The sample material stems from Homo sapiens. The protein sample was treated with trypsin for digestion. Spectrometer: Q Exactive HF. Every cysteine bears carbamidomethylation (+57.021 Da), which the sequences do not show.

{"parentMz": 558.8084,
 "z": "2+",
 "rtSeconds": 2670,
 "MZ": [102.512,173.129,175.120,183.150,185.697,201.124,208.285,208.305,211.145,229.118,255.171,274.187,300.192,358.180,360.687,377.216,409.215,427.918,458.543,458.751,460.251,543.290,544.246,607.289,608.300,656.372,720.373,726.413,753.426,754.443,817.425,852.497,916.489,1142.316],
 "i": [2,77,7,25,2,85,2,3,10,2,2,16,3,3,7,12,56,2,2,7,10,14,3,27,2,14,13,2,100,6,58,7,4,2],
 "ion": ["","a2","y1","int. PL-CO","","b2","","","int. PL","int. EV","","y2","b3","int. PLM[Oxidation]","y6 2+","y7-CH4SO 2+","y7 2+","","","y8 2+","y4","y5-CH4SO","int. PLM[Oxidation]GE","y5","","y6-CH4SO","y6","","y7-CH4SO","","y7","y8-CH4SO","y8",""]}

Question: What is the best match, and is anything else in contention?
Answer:
- SLVPLM[Oxidation]GEVR	99%

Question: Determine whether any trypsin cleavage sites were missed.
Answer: No site was missed.

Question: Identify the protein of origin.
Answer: Guanidino acid hydrolase, mitochondrial (AGMAT, Q9BSE5), residues 254 to 263.